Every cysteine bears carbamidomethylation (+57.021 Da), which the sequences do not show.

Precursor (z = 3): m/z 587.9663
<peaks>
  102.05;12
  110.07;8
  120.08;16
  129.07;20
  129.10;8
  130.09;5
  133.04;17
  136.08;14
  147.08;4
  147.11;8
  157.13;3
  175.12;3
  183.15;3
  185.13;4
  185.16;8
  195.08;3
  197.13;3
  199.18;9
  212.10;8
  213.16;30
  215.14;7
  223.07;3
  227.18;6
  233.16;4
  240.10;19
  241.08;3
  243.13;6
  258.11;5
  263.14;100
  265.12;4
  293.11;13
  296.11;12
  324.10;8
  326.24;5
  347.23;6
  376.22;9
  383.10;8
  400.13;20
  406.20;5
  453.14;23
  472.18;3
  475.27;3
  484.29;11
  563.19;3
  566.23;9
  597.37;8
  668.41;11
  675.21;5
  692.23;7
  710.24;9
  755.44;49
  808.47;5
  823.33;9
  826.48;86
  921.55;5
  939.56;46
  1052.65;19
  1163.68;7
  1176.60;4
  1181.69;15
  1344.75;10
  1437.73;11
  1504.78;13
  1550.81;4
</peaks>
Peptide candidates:
1. EQCYEIIASALHSLK 99%
Mods: only the fixed ones
Formula: C77H124N20O25S
Monoisotopic mass: 1760.8767 Da
Precursor mass error: +0.2 ppm
Intensity explained: 68%
Cleavages seen: 12 of 14
Neutral mass: 1760.877 Da
Residues whose order the peaks leave open: E1-Q2, S13-L14
Fragment matches: y_1 = 147.11, y_3 = 347.23, y_4 = 484.29, y_5 = 597.37, y_6 = 668.41, y_7 = 755.44, y_8 = 826.48, y_9 = 939.56, y_10 = 1052.65, y_11 = 1181.69, y_12 = 1344.75, y_13 = 1504.78, b_2 = 258.11, b_5 = 710.24, b_6 = 823.33, y_1-H2O = 129.10, y_1-NH3 = 130.09, y_8-H2O = 808.47, y_9-H2O = 921.55, y_11-H2O = 1163.68, b_2-H2O = 240.10, b_2-NH3 = 241.08, b_3-H2O = 400.13, b_4-H2O = 563.19, b_5-H2O = 692.23, a_1 = 102.05, int IA-CO = 157.13, int IA = 185.13, int II-CO = 199.18, int EI-CO = 215.14, int II = 227.18, int EI = 243.13, int YE-CO = 265.12, int YE = 293.11, int CY-CO = 296.11, int CY = 324.10, int YEI = 406.20, int CYE = 453.14, int CYEI = 566.23, Imm-H = 110.07, Imm-C(cam) = 133.04, Imm-Y = 136.08

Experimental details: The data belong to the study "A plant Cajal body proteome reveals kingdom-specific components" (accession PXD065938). Species of origin: Nicotiana benthamiana. Experimental condition: material: leaf nuclear fractions and isolated Cajal bodies; extract: fluorescence-activated sorted nuclei and particles, crosslink reversed; method: label-free, Orbitrap Exploris 480, top20 HCD; pooled peak list. The digesting enzyme was trypsin. Fragments with a clear isotope pattern were recalculated as singly charged ions.